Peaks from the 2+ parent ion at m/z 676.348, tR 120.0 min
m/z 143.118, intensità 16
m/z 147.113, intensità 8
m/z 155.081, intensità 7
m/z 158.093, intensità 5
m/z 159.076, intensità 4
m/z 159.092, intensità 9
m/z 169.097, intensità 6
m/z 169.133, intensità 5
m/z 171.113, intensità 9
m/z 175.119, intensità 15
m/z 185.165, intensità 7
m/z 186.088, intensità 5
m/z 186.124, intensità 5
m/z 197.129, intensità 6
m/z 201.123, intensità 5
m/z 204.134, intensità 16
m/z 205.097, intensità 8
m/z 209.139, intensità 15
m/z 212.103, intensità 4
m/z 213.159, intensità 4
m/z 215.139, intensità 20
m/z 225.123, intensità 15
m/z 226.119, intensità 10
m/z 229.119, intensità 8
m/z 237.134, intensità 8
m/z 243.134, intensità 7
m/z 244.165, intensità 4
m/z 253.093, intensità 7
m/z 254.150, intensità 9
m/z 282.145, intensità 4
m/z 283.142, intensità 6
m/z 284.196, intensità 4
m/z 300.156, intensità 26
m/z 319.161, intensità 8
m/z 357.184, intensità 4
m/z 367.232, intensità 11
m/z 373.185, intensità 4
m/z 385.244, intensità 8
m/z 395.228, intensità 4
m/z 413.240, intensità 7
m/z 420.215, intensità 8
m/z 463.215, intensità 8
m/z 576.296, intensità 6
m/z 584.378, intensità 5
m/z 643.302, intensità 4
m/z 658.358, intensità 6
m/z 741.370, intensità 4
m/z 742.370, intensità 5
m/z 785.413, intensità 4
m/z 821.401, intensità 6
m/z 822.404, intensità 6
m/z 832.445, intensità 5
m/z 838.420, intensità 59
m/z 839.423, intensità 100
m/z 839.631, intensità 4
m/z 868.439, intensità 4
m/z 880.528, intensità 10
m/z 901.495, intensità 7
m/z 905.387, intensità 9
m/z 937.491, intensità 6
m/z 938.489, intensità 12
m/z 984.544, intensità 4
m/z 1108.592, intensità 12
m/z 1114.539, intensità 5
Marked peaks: y1 +K = 147.113; y2 +P = 244.165; y6 = 584.378; y8 +WM = 901.495; b2 +FG = 205.097; imm W = 159.092
Hits:
- FGVM[+15.9949]WMVIAGPK, 90%
Mods: oxidation on M4; Intensity explained: 6%; Source protein: PhnB-like domain-containing protein (Rmet_5925, Q1LAP2); Position in protein: 130-141; Protein's organism: Cupriavidus metallidurans; Residues the ladder does not order: F1-G2, V3-M4, W5-M6, V7-G10
Likely interfering peptide: ELGLVPGFTGFGR (2+), giving y1 = 175.119; b2 = 243.134; b3 = 300.156; b4 = 413.240; y7 = 741.370; y8 = 838.420; y9 = 937.491

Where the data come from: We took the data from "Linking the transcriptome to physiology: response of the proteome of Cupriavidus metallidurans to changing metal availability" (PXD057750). The biological material was derived from Cupriavidus metallidurans CH34. Experimental condition: medium: Tris-buffered mineral salt medium with sodium gluconate. Proteins were cut into peptides with trypsin. MS instrument: Orbitrap Exploris 480 | fragmentation: HCD.